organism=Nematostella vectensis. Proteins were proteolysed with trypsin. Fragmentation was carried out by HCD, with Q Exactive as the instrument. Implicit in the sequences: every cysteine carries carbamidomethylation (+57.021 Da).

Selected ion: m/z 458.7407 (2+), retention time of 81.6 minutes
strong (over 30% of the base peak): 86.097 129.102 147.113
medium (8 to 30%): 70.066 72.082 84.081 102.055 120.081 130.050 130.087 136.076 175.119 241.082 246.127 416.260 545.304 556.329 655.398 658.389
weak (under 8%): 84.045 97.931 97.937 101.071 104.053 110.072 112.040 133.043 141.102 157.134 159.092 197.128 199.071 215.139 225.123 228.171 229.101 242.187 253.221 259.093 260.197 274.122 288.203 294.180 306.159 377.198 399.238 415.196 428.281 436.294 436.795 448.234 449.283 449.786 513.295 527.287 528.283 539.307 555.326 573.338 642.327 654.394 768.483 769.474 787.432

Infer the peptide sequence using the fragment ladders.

Precursor m/z = 458.7407, charge = 2+, neutral mass = 915.467 Da.

Take water plus a proton (19.018) as the start and read the y series from the C-terminus:
y1 175.119: +156.101 = R
y2 288.203: +113.084 = L/I
y3 416.260: +128.057 = Q
y4 545.304: +129.044 = E
y5 658.389: +113.085 = L/I
y6 787.432: +129.043 = E
What is left from the last y ion to MH+: 129.04 = possibly E

Series: b; read from: N-terminus; start: a proton (1.007):
b1 130.050: +129.043 = possibly E
b2 259.093: +129.043 = E

Together the steps give <gap 129.043>ELEQLR, with each open stretch written as its mass. Each L may be isoleucine.

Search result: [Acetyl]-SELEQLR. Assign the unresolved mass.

129.043 Da is [Acetyl]-S, whose residues add up to 129.043.
Its calculated mass is 915.466 Da, and the precursor gives 915.467.

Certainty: firm, 99%
Peak annotations: 175.119 (y1 +R) | 288.203 (y2 +L) | 416.260 (y3 +Q) | 545.304 (y4 +E) | 658.389 (y5 +L) | 787.432 (y6 +E) | 130.050 (b1 +[Acetyl]-S) | 259.093 (b2 +E) | 399.238 (y3-NH3) | 528.283 (y4-NH3) | 241.082 (b2-H2O) | 102.055 (a1) | 84.045 (immonium E-H2O) | 86.097 (immonium L/I) | 101.071 (immonium Q)